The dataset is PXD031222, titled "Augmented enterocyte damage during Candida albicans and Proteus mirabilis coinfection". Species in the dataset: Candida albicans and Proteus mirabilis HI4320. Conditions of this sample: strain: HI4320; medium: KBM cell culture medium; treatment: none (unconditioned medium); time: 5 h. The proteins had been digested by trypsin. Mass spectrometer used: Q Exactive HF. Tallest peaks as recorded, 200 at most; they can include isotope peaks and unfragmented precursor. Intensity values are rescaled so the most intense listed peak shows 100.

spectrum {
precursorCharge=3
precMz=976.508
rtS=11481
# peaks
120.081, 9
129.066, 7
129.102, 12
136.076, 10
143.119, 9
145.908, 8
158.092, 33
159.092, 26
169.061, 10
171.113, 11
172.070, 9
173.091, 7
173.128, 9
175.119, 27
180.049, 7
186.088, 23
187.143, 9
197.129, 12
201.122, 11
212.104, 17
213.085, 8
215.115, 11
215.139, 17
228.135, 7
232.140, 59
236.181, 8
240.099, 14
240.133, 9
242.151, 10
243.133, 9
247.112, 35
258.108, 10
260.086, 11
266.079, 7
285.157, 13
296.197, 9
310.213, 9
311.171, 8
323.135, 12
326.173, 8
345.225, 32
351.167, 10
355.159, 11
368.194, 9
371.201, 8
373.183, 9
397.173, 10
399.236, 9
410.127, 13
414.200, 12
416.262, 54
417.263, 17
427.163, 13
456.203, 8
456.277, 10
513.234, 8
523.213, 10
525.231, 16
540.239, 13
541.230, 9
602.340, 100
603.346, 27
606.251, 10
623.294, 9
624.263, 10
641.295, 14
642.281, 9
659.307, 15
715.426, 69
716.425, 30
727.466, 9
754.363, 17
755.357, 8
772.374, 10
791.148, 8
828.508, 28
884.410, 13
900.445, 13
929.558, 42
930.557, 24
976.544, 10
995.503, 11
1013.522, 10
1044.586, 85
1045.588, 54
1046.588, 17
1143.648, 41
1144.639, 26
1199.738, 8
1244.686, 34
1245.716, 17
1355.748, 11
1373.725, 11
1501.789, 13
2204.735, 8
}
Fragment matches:
y1 175.119
y2 232.140
y3 345.225
y4 416.262
y5 602.340
y6 715.426
y7 828.508
y8 929.558
y9 1044.586
y10 1143.648
y11 1244.686
y13 1501.789
b2 186.088
b7 659.307
b8 772.374
b9 900.445
b10 1013.522
y2-NH3 215.115
y4-NH3 399.236
y8-H2O++ 456.277
y12-NH3 1355.748
b2-NH3 169.061
b5-H2O 427.163
b6-H2O 540.239
b6-NH3 541.230
b7-H2O 641.295
b7-NH3 642.281
b8-H2O 754.363
b10-H2O 995.503
a2 158.092
GL-CO internal 143.119
GL internal 171.113
NG internal 172.070
SL-CO internal 173.128
LT-CO internal 187.143
LT-H2O internal 197.129
SL internal 201.122
LT internal 215.139
EQ-H2O internal 240.099
LQ internal 242.151
LE internal 243.133
EQ internal 258.108
DGS internal 260.086
NGL internal 285.157
LENG internal 414.200
imm. W 159.092
y4 isotope 417.263
y5 isotope 603.346
y6 isotope 716.425
y8 isotope 930.557
y9 isotope 1045.588
y9 2nd isotope 1046.588
ID: NADGSLTLQLENGLEQTVDTLIWAIGR, very strong, 99%
PTMs: none | Chemical formula: C127H207N35O44 | Share of listed intensity explained: 72% | Bond coverage: 17 of 26 | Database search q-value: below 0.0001 | From protein: Glutathione reductase (gor, B4EZ75) | Location: 237-263 | Taxon: Proteus mirabilis | Measured neutral mass: 2926.502 Da